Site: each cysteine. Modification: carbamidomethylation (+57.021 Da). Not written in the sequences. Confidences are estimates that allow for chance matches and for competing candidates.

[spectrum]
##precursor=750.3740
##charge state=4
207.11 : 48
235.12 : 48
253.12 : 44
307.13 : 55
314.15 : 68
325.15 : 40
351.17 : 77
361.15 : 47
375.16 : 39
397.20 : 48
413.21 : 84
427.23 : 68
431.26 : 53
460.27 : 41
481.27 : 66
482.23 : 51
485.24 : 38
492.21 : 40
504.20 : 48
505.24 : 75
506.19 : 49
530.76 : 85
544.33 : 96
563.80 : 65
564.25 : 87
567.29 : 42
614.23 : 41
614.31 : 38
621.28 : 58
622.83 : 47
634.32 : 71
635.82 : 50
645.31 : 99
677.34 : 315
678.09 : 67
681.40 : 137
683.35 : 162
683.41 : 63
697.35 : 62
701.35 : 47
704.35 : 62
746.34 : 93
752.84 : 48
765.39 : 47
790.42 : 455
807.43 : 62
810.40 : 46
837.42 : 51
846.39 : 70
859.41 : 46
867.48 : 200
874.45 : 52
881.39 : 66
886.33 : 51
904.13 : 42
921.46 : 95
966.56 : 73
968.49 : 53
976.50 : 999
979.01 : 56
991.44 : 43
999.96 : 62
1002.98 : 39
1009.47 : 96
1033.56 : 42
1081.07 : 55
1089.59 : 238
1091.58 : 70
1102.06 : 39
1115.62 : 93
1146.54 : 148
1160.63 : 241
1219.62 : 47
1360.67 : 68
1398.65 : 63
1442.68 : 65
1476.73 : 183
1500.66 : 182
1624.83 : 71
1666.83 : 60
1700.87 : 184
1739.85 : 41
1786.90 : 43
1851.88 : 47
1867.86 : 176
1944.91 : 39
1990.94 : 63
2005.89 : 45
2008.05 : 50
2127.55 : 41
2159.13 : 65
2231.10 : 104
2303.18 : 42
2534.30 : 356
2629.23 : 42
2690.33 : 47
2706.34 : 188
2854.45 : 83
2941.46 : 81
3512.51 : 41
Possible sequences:
- GSFSSPNYPKPHPELAYCVWHIQVGK, probability 90%
Monoisotopic mass: 2997.4596 Da
Bonds covered: 10 of 25
Species: Mus musculus
Measured neutral mass: 2997.467 Da
Annotation:
361.15,b4-H2O+
431.26,y4+
563.80,y9++
567.29,y14+++
681.40,y6+
867.48,y7+
966.56,y8+
1360.67,y11+
2159.13,y18+
2690.33,y23-NH3+
2854.45,y24+
2941.46,y25+

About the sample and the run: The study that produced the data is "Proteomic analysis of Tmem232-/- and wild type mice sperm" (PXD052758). The sample was sourced from Mus musculus. The sample: material: sperm from caudal epididymis; time: 8 weeks old; multiplexed genotypes: Tmem232 knockout and wild type. Enzyme: trypsin. The instrument used was timsTOF Pro. Note that fragments of known charge are reported as if singly charged.